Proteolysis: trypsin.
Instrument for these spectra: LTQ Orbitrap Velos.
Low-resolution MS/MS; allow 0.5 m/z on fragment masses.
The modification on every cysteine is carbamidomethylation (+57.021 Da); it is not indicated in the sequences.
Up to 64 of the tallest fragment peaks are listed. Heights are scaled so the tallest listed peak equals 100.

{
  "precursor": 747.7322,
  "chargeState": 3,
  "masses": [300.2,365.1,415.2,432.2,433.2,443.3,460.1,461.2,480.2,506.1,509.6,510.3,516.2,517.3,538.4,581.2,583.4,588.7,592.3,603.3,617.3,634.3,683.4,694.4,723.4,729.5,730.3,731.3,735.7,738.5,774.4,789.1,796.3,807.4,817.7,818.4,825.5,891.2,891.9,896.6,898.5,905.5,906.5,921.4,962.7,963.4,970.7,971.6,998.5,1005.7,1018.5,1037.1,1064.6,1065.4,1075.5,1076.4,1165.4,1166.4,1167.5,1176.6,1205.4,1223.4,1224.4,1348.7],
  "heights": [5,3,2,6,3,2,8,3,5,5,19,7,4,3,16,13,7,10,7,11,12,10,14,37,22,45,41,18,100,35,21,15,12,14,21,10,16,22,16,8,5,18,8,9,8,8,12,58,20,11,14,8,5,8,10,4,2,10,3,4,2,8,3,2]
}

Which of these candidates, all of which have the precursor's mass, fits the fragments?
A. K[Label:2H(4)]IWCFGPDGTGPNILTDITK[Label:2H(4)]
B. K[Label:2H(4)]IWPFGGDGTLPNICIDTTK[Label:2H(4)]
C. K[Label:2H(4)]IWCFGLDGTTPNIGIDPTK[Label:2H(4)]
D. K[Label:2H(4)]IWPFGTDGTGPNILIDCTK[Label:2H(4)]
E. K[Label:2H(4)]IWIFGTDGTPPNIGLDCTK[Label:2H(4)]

A
Matched b and y ions stand at 27 for A, 9 for B, 10 for C, 3 for D and 3 for E.

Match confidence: 99%
Annotation:
mz,ion
365.1,y3
480.2,y4
581.2,y5
694.4,y6
807.4,y7
921.4,y8
1018.5,y9
1075.5,y10
538.4,y10^2
1176.6,y11
588.7,y11^2
617.3,y12^2
1348.7,y13
723.4,y14^2
825.5,y16^2
905.5,y17^2
998.5,y18^2
432.2,b3
592.3,b4
796.3,b6
1065.4,b9
1166.4,b10
774.4,b14^2
896.6,y17-H2O^2
415.2,b3-NH3
1205.4,b11-H2O
603.3,b11-H2O^2
1037.1,b19-H2O^2
433.2,b3+i
1076.4,y10+i
1167.5,b10+i